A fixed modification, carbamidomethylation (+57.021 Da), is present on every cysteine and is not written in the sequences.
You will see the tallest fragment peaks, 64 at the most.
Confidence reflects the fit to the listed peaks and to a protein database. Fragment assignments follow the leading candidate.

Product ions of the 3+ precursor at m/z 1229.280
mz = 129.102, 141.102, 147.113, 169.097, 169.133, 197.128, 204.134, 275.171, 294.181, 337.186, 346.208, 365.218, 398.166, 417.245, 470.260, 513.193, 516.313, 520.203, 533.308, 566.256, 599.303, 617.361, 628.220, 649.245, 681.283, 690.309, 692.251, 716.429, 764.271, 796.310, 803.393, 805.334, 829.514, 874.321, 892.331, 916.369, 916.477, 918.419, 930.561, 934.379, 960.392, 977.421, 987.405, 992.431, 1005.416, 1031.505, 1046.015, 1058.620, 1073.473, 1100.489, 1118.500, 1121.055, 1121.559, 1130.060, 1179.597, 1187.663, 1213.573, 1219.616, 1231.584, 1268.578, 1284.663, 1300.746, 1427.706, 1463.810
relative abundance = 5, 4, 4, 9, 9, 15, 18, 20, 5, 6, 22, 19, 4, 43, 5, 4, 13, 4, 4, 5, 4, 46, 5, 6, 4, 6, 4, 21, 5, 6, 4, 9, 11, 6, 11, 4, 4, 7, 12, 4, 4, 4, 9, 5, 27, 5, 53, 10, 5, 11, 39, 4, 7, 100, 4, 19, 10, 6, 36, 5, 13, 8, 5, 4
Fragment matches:
  147.113 y1 +K
  204.134 y2 +G
  275.171 y3 +A
  346.208 y4 +A
  417.245 y5 +A
  516.313 y6 +V
  617.361 y7 +T
  716.429 y8 +V
  829.514 y9 +L
  930.561 y10 +T
  1058.620 y11 +Q
  1187.663 y12 +E
  1300.746 y13 +I
  1463.810 y14 +Y
  1046.015 y21^2
  1130.060 y23^2 +PA
  1179.597 y24^2 +V
  1284.663 y26^2 +IP
  520.203 b5
  649.245 b6 +E
  764.271 b7 +D
  892.331 b8 +Q
  1005.416 b9 +I
  1118.500 b10 +L
  1231.584 b11 +I
  1427.706 b13 +PV
  129.102 y1-18
  1121.055 y23-18^2
  1219.616 y25-17^2
  874.321 b8-18
  987.405 b9-18
  1100.489 b10-18
  1213.573 b11-18
  977.421 a9
  141.102 int. PA-28
  169.097 int. PA
  169.133 int. PV-28
  197.128 int. PV
  294.181 int. PVP
  337.186 int. PAPA
  365.218 int. PVPA
  398.166 int. PAGGD
  470.260 int. DQIL
  513.193 int. PAGGDD
  533.308 int. PVPAPA
  1121.559 y23-18^2 M+1
Putative peptide: AEDGFEDQILIPVPAPAGGDDDYIEQTLVTVAAAGK
How sure: 99%
Elemental formula: C163H253N39O58; Theoretical neutral mass: 3684.8047 Da; Protein match: Transcriptional repressor protein YY1 (YY1, P25490); Residues: 123-158; Species: Homo sapiens; Precursor neutral mass: 3684.818 Da; Order not fixed by the main ion series: A1-F5, P14-A15, P16-D22

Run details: The sample is from Homo sapiens. Recorded for this sample: strain: U2OS; material: cells; extract: SUMO-modified peptides enriched; method: Q Exactive HF, unfractionated; fraction: unfractionated. Enzymatic digestion was performed using trypsin. The technique used to fragment the peptides was HCD.